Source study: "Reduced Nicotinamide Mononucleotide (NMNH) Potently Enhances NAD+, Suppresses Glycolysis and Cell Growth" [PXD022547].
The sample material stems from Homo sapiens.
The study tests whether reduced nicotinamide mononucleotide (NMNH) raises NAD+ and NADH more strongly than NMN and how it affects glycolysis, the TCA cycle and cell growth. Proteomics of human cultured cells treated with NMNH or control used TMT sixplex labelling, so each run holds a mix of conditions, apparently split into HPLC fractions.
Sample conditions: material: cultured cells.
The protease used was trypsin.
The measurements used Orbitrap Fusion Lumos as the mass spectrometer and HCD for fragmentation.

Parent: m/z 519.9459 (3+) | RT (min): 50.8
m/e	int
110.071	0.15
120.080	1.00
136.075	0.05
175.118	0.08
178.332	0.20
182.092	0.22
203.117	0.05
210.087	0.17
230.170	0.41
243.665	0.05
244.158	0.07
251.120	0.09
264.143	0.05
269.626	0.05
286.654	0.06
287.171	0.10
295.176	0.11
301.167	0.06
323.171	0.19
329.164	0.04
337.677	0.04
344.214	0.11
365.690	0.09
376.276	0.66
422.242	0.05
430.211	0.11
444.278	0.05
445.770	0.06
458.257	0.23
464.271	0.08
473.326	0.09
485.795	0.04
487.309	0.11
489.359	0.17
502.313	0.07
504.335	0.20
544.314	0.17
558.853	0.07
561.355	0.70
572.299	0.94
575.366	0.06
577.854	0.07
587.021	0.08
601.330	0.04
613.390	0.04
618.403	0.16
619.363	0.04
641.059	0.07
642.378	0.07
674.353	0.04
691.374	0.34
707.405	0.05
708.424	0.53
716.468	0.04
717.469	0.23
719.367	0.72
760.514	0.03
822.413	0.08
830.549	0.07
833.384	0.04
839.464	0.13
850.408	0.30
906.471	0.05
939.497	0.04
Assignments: y1 +K(tmt) = 376.276, y2 +Q = 504.335, y3 +G = 561.355, y4 +F = 708.424, y5 +M = 839.464, b1 +(tmt)-N = 344.214, b2 +N = 458.257, b3 +N = 572.299, b4 +F = 719.367, b5 +M = 850.408, y2-NH3 = 487.309, y2-NH3^2 = 244.158, b5-NH3 = 833.384, a4 = 691.374, a5 = 822.413, imm. F = 120.080, cleaved tag = 230.170
Hits:
- (tmt)-NNNFMFGQK(tmt)	secure, 99%
Modified residues: a TMT 6/10/11-plex tag on the N-terminus and a TMT 6/10/11-plex tag on K9
Calculated monoisotopic mass: 1556.8175 Da
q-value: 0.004
Specificity: one end was not made by the enzyme
Stretches of unproven order: none